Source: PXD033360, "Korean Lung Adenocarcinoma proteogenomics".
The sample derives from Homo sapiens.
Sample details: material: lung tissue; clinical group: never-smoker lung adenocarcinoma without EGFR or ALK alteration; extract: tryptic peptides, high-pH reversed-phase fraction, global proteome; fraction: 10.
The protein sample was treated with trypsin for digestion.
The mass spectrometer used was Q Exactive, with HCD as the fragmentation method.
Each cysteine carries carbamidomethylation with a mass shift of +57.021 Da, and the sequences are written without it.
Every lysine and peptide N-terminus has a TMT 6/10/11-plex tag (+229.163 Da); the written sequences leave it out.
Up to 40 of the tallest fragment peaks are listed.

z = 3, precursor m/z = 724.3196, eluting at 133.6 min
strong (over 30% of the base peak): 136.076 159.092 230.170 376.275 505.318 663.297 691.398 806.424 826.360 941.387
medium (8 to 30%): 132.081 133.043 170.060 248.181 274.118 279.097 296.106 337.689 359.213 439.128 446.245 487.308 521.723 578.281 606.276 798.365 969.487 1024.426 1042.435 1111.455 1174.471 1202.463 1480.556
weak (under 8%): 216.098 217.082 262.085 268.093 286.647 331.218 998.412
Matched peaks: 133.043 (imm C(cam)) | 136.076 (imm Y) | 159.092 (imm W) | 217.082 (DT internal) | 230.170 (intact tag) | 262.085 (TC internal) | 279.097 (YD internal) | 331.218 (a1) | 337.689 (y3-NH3^2+) | 359.213 (b1) | 376.275 (y1) | 439.128 (CYD internal) | 446.245 (b2) | 487.308 (y2-H2O) | 505.318 (y2) | 578.281 (a3) | 606.276 (b3) | 663.297 (b4) | 691.398 (y3) | 798.365 (a5) | 806.424 (y4) | 826.360 (b5) | 941.387 (b6) | 969.487 (y5) | 1024.426 (b7-H2O) | 1042.435 (b7) | 1174.471 (a8) | 1202.463 (b8) | 1480.556 (b10)
Interpretation: ESCGYDTCYDWEK [almost certain, 99%]
Mass error: -0.9 ppm; Explained intensity: 90%; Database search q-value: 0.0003; Neutral mass: 2169.937 Da; Stretches of unproven order: none